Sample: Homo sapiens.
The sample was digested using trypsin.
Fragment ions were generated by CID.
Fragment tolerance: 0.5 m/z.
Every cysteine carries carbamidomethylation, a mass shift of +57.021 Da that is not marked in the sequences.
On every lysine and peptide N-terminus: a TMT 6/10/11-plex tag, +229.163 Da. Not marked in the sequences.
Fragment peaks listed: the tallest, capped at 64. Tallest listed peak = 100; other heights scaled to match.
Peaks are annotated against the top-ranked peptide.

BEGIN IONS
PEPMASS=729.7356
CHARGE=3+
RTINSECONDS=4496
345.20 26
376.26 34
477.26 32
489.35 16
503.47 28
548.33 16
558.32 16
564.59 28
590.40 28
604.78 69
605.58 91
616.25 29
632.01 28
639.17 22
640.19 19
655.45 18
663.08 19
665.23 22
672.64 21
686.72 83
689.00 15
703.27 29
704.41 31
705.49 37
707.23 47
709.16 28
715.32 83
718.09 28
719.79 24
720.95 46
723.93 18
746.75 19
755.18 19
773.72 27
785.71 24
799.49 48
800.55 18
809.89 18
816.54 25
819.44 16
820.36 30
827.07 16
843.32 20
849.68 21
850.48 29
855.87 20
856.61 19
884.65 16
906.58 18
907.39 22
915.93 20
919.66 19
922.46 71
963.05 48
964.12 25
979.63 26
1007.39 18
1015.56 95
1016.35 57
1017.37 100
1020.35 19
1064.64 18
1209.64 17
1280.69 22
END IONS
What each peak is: {"376.26": "y1", "477.26": "y2", "590.40": "y3", "816.54": "y5", "604.78": "y9^2", "655.45": "y10^2", "922.46": "y15^2", "345.20": "b1", "616.25": "b4", "686.72": "b11^2", "799.49": "b13^2", "855.87": "b14^2", "906.58": "b15^2", "558.32": "b9-H2O^2", "723.93": "prec-H2O^3"}
Proposed peptide: DGTIDFTPGSELLITK + a sodium ion in place of a proton (+21.982 Da) (site open)
Assignment confidence: probable
From protein: Unconventional myosin-Ic (MYO1C, O00159)
Location: 1032-1047
Taxon: Homo sapiens
Measured neutral mass: 2186.185 Da